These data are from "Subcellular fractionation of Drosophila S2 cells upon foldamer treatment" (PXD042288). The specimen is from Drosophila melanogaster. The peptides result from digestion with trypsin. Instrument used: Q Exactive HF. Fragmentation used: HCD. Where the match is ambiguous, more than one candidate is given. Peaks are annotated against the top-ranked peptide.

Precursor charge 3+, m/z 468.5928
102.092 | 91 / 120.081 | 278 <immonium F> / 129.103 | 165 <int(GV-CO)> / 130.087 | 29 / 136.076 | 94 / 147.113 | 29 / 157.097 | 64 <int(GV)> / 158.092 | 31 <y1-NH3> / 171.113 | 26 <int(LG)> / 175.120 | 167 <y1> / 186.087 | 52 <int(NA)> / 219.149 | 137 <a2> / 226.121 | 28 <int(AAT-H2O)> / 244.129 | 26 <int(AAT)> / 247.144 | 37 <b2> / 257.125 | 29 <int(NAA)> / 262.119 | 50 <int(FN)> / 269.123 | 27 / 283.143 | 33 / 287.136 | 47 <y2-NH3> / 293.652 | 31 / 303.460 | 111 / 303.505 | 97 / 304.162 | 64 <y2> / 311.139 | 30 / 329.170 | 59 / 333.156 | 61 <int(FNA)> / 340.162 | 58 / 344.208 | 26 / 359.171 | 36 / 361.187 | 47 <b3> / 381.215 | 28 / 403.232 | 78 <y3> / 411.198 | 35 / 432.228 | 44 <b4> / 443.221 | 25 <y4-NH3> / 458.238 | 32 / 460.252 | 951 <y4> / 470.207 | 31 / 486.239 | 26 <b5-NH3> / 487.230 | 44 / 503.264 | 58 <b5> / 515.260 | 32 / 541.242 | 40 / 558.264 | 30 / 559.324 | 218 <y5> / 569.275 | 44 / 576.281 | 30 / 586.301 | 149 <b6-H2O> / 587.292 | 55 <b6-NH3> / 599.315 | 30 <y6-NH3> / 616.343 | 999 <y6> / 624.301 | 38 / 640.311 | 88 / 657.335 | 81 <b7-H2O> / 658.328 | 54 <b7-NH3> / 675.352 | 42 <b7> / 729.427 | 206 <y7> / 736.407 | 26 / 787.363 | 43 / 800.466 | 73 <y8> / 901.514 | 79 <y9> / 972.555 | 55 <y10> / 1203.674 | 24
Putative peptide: VFNAATALGVGVER (confident)
Formula: C62H102N18O19
Calculated monoisotopic mass: 1402.7569 Da
Mass error: -0.2 ppm
Explained intensity: 78%
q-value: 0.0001
From protein: LD34157p (Dmel\CG10184, Q9VCK6)
Taxon: Drosophila melanogaster